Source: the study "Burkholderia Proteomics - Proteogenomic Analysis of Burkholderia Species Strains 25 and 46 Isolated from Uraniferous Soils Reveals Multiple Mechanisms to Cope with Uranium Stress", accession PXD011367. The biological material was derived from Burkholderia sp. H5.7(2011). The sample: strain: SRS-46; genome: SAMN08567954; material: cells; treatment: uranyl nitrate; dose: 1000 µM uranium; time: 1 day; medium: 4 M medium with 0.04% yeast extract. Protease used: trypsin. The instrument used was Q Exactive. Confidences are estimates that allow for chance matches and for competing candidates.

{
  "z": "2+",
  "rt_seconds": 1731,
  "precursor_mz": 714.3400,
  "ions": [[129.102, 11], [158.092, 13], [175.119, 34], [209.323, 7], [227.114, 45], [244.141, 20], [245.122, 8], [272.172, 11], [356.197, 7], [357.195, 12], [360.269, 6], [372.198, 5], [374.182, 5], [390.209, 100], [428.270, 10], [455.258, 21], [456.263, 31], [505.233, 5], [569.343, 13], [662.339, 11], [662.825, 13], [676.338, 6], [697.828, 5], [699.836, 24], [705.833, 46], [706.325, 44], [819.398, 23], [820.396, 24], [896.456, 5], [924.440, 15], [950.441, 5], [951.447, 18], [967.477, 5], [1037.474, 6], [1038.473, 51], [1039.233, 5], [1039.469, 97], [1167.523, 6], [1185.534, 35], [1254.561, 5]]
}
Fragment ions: y1 +R 175.119; y3 +QS 390.209; y4 +D 505.233; y8 819.398; y9 +M 950.441; y10 +S 1037.474; b2 +SR 244.141; b10 1038.473; y1-NH3 158.092; y2-NH3 245.122; y3-H2O 372.198; y11-NH3 1167.523; b2-NH3 227.114; b3-NH3 374.182; prec-NH3(2+) 705.833; y8 13C 820.396
Top candidate: SRFSMGSGIDQSR [secure]
Mods: none | Chemical formula: C57H94N20O21S | Theoretical neutral mass: 1426.6623 Da | Error: +2.2 ppm | Backbone bonds with an ion: 7 of 12 | Protein: Porin (WK57_31120, A0AA40UUW4) | Location: 50-62 | Observed mass: 1426.665 Da | Residues whose order the peaks leave open: S1-R2, G6-I9, Q11-S12